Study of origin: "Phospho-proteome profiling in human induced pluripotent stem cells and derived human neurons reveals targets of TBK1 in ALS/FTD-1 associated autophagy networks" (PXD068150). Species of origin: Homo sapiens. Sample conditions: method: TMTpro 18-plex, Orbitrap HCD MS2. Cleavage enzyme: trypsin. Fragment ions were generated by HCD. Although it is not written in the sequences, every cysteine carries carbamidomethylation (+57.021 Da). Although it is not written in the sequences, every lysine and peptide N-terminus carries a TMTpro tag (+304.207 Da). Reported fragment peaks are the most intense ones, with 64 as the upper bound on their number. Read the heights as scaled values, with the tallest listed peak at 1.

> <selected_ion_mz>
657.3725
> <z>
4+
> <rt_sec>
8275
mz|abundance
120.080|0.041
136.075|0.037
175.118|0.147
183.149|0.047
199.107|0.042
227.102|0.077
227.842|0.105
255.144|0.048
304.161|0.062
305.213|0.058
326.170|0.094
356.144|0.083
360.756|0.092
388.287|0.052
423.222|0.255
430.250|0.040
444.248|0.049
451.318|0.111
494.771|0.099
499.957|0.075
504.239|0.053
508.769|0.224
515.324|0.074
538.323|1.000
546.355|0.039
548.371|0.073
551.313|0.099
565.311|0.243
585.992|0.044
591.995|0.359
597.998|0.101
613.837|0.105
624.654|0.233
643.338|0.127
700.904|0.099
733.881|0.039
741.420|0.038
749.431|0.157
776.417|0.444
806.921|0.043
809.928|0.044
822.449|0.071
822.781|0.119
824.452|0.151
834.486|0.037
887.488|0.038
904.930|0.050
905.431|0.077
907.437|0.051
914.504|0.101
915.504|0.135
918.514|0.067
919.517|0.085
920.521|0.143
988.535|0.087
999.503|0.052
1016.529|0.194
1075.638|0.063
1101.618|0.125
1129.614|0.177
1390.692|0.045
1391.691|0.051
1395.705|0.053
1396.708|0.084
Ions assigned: internal PE-28 199.11 | internal PE 227.10 | tag ion 305.21 | internal PLD 326.17 | internal PEE 356.14 | y3^2+ 360.76 | internal PPLD 423.22 | b5^2+ 444.25 | y1 451.32 | y10^3+ 499.96 | b6^2+ 508.77 | b2-17 515.32 | y6^2+ 538.32 | b7^2+ 565.31 | b8^2+ 613.84 | y9^2+ 700.90 | b4-17 741.42 | y10^2+ 749.43 | b11^2+ 776.42 | b5 887.49 | a6 988.54 | b6-17 999.50 | b6 1016.53 | y6 1075.64 | a7 1101.62 | b7 1129.61
Putative IDs: {"RAPEEELPPLDPEEIRK": "good"}
Modified residues: only the fixed ones | Mass error: -0.5 ppm | Matched intensity: 56% | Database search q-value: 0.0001 | Protein match: Ribonucleoprotein PTB-binding 1 (RAVER1, Q8IY67) | Residues: 30-46 | Taxon: Homo sapiens | Order not fixed by the main ion series: R1-E5, P9-D11, P12-E14, I15-R16